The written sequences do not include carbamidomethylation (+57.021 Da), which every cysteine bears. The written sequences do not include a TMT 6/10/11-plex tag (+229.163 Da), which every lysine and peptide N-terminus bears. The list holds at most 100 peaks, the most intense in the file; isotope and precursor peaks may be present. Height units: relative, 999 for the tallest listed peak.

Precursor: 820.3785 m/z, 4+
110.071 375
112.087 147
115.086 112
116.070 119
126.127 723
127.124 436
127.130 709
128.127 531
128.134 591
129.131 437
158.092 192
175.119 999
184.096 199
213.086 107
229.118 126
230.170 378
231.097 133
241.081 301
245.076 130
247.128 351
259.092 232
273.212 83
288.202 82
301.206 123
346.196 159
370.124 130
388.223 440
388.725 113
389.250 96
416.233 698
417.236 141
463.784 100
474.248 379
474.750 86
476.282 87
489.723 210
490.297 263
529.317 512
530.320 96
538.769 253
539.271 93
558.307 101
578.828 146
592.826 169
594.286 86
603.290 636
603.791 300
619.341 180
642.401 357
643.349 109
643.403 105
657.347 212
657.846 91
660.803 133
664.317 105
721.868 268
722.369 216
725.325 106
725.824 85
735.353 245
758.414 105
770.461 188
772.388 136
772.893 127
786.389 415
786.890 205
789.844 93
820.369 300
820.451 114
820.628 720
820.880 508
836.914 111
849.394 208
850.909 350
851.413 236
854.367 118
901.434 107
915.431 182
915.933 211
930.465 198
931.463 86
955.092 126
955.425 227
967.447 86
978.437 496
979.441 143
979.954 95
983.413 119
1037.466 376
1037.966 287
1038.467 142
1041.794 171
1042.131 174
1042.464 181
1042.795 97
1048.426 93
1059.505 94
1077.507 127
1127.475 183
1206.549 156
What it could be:
- ADLLQREEEEEEEEDQ[Deamidated]EGDRETTIR (very strong, 99%)
PTMs: deamidation on Q16; Molecular formula: C129[13C]4H213N36[15N]O59; Monoisotopic mass: 3277.4909 Da; Bond coverage: 22 of 24; Protein match: Periodic tryptophan protein 2 homolog (PWP2, Q15269); Organism: Homo sapiens; Stretches of unproven order: G18-D19
Fragment annotation: 112.087 Imm-R-NH3, 126.127 reporter, 127.124 reporter, 127.130 reporter, 128.127 reporter, 128.134 reporter, 129.131 reporter, 158.092 y1-NH3, 175.119 y1, 213.086 internal ET-H2O, 229.118 internal DL, 230.170 tag ion, 231.097 internal ET, 241.081 internal EE-H2O, 245.076 internal ED, 259.092 internal EE, 273.212 a1, 288.202 y2, 301.206 b1, 388.223 y6 2+, 388.725 y6 2+ M+1, 389.250 y3, 416.233 b2, 417.236 b2 M+1, 463.784 b6 2+, 474.248 y8 2+, 474.750 y8 2+ M+1, 490.297 y4, 529.317 b3, 530.320 b3 M+1, 538.769 y9 2+, 539.271 y9 2+ M+1, 592.826 b8 2+, 594.286 y10-H2O 2+, 603.290 y10 2+, 603.791 y10 2+ M+1, 619.341 y5, 642.401 b4, 643.403 b4 M+1, 657.347 b9 2+, 657.846 b9 2+ M+1, 660.803 y11 2+, 721.868 b10 2+, 722.369 b10 2+ M+1, 725.325 y12 2+, 725.824 y12 2+ M+1, 758.414 y6-NH3, 770.461 b5, 786.389 b11 2+, 786.890 b11 2+ M+1, 789.844 y13 2+, 850.909 b12 2+, 851.413 b12 2+ M+1, 854.367 y14 2+, 915.431 b13 2+, 915.933 b13 2+ M+1, 930.465 y8-NH3, 931.463 y8-NH3 M+1, 955.092 y23 3+, 955.425 y23 3+ M+1, 983.413 y16 2+, 1037.466 b15 2+, 1037.966 b15 2+ M+1, 1038.467 b15 2+ M+2, 1059.505 y9-NH3

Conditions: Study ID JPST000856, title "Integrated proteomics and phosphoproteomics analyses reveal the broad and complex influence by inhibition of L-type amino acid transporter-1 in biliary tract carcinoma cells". The sample was prepared from Homo sapiens. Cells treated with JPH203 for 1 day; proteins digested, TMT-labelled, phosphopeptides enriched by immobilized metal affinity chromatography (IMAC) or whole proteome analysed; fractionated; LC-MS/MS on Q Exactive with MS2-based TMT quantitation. Sample details: strain: HuCCT1; material: biliary tract cancer cells; extract: whole proteome. The protease here was trypsin. Data acquired on Q Exactive.